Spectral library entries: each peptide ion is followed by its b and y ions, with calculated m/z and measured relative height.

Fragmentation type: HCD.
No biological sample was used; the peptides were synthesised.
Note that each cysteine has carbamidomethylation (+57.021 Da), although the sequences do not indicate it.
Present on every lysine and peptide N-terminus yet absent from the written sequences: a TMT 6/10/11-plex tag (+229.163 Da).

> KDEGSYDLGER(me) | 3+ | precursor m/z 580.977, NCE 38
189.135 38 y1
294.218 4 b1++
318.177 1 y2
351.731 44 b2++
375.199 5 y3
416.252 14 b3++
444.763 4 b4++
488.283 57 y4
569.811 8 b6++
587.428 1 b1
603.310 6 y5
627.324 100 b7++
683.866 9 b8++
702.455 1 b2
712.377 20 b9++
766.373 4 y6
776.898 20 b10++
853.405 3 y7
910.427 9 y8
1039.469 11 y9
1154.496 3 y10
1253.641 1 b7

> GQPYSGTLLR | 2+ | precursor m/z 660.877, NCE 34
175.119 91 y1
287.192 40 b1
288.203 9 y2
415.250 100 b2
512.303 5 b3
559.356 7 y5
646.388 14 y6
675.366 20 b4
762.398 9 b5
809.452 5 y7
819.420 11 b6
906.504 68 y8
920.468 32 b7
1033.552 23 b8
1034.563 26 y9
1146.636 14 b9

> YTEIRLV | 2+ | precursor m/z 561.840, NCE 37
118.086 7 y1
231.170 15 y2
387.271 4 y3
393.234 16 b1
446.758 55 b5++
494.281 18 b2
500.355 63 y4
503.300 8 b6++
623.324 100 b3
629.398 4 y5
730.446 17 y6
736.408 24 b4

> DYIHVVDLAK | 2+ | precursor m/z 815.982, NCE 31
345.197 17 b1
376.276 60 y1
447.313 22 y2
508.260 55 b2
560.397 100 y3
621.345 95 b3
675.424 62 y4
758.403 90 b4
774.492 84 y5
857.472 57 b5
873.561 55 y6
956.540 25 b6
1010.620 83 y7
1071.567 78 b7
1123.704 18 y8

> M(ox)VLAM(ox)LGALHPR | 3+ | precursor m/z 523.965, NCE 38
175.119 15 y1
205.119 9 y3++
261.661 5 y4++
272.172 49 y2
297.180 4 y5++
325.690 10 y6++
377.206 14 b1
382.232 5 y7++
409.231 26 y3
455.750 2 y8++
476.274 47 b2
522.315 24 y4
589.358 31 b3
593.352 27 y5
650.373 100 y6
660.395 76 b4
763.457 36 y7
807.431 20 b5
910.493 2 y8
981.530 2 y9
1048.573 1 b8

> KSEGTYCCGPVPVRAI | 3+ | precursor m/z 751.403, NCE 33
132.102 1 y1
203.139 2 y2
278.184 3 y5++
294.218 9 b1++
337.734 6 b2++
359.240 13 y3
376.245 3 y7++
402.255 43 b3++
430.766 14 b4++
458.309 4 y4
481.290 46 b5++
484.771 2 y9++
555.361 100 y5
562.821 42 b6++
564.786 4 y10++
587.428 6 b1
642.837 43 b7++
654.430 5 y6
674.460 1 b2
722.852 47 b8++
799.889 13 b10++
803.503 4 b3
808.504 52 y8
849.423 67 b11++
860.524 4 b4
947.484 5 b13++
961.572 8 b5
968.535 32 y9
1124.635 7 b6
1128.565 22 y10
1284.666 3 b7
1291.629 8 y11
1392.676 2 y12
1449.698 6 y13
1501.718 3 b9
1665.772 2 y15

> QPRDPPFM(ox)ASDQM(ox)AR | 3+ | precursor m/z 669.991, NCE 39
175.119 11 y1
246.156 4 y2
306.195 8 b3++
358.229 18 b1
363.708 100 b4++
412.235 3 b5++
460.761 4 b6++
521.250 4 y4
534.295 6 b7++
607.813 3 b8++
636.277 1 y5
641.781 2 y11++
643.332 5 b9++
686.848 1 b10++
723.309 2 y6
726.410 11 b4
744.361 7 b11++
808.390 3 b12++

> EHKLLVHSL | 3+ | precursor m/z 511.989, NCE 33
110.071 30 Imm-H
132.102 3 y1
219.134 10 y2
356.193 10 y3
359.213 2 b1
427.268 5 b3++
455.261 2 y4
483.810 16 b4++
540.352 59 b5++
589.887 100 b6++
658.416 8 b7++